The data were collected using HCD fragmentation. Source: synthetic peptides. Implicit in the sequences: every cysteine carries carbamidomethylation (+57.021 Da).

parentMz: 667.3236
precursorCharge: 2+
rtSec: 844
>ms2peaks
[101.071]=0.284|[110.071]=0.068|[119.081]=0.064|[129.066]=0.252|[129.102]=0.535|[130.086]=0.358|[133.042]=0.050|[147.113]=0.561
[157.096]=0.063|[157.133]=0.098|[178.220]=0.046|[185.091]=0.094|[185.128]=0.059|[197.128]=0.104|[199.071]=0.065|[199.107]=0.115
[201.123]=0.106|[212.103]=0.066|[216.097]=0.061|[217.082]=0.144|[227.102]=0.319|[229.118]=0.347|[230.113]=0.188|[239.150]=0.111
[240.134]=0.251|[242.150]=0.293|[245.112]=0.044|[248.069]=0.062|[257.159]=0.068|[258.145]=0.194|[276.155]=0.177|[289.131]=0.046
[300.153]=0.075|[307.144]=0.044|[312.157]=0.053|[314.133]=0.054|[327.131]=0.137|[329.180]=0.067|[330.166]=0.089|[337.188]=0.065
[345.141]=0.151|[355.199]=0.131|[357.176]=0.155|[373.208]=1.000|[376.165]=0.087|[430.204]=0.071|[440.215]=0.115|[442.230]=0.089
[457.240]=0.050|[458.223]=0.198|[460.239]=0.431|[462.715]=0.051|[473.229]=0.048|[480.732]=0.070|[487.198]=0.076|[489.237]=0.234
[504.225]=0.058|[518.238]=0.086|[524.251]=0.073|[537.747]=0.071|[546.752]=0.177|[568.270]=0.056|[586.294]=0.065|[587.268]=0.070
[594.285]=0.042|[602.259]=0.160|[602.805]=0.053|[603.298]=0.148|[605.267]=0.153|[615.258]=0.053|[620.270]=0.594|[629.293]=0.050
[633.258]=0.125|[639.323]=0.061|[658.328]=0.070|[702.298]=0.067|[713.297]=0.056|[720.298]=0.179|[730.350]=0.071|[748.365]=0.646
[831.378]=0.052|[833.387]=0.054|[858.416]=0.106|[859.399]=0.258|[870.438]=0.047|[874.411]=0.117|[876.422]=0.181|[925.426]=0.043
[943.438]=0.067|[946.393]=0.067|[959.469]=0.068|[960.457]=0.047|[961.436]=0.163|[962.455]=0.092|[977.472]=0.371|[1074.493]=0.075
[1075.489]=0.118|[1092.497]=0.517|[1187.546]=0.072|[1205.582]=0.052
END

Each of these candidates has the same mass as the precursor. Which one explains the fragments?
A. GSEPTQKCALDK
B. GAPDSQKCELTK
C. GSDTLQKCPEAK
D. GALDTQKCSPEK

The answer is D.

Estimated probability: 0.99
Fragment matches:
147.113 → y1
276.155 → y2
373.208 → y3
460.239 → y4
620.270 → y5
748.365 → y6
876.422 → y7
977.472 → y8
489.237 → y8++
1092.497 → y9
546.752 → y9++
1205.582 → y10
603.298 → y10++
129.066 → b2
242.150 → b3
357.176 → b4
458.223 → b5
874.411 → b8
961.436 → b9
129.102 → y1-H2O
130.086 → y1-NH3
258.145 → y2-H2O
355.199 → y3-H2O
442.230 → y4-H2O
602.259 → y5-H2O
730.350 → y6-H2O
858.416 → y7-H2O
859.399 → y7-NH3
430.204 → y7-NH3++
1074.493 → y9-H2O
537.747 → y9-H2O++
594.285 → y10-H2O++
440.215 → b5-H2O
568.270 → b6-H2O
943.438 → b9-H2O
101.071 → a2
329.180 → a4
157.096 → int. SP-CO
157.133 → int. AL-CO
185.091 → int. SP
185.128 → int. AL
199.071 → int. DT-H2O
199.107 → int. PE-CO
201.123 → int. LD-CO
212.103 → int. TQ-H2O
217.082 → int. DT
227.102 → int. PE
229.118 → int. LD
230.113 → int. TQ
248.069 → int. CS
257.159 → int. QK
289.131 → int. KC
300.153 → int. ALD
312.157 → int. LDT-H2O
314.133 → int. SPE
327.131 → int. DTQ-H2O
330.166 → int. LDT
345.141 → int. DTQ
376.165 → int. KCS
504.225 → int. QKCS
518.238 → int. TQKC
133.042 → C(cam) immonium